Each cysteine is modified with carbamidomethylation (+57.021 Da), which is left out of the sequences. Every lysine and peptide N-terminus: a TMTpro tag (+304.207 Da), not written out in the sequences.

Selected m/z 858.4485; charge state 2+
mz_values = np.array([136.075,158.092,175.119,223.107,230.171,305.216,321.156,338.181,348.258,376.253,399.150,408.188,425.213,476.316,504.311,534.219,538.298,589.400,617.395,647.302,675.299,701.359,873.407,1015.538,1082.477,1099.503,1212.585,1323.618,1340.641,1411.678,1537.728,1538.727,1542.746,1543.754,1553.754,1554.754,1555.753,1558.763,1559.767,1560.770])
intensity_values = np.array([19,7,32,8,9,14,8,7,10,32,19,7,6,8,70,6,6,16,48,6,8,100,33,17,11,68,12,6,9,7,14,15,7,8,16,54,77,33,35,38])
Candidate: AQIPEGDYLSYR [0.99]
Modified residues: only the fixed ones
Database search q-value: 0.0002
Protein match: Erbin (ERBIN, Q96RT1)
Protein positions: 1097-1108
Species: Homo sapiens
Precursor neutral mass: 1714.882 Da
Order not fixed by the main ion series: P4-E5, G6-D7
Marked peaks: y1 +R 175.119, y2 +Y 338.181, y3 +S 425.213, y4 +L 538.298, y5 +Y 701.359, y7 +GD 873.407, y9 +PE 1099.503, y10 +I 1212.585, y11 +Q 1340.641, b1 +A 376.253, b2 +Q 504.311, b3 +I 617.395, b7 1015.538, y1-NH3 158.092, y2-NH3 321.156, y3-NH3 408.188, y9-NH3 1082.477, y11-NH3 1323.618, a1 348.258, a2 476.316, a3 589.400, int. PEGD 399.150, int. PEGDYL 675.299, imm. Y 136.075, intact tag 305.216

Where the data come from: The origin of the sample is Homo sapiens. Sample details: material: cells. Digestion: trypsin. Precursor fragmentation: HCD.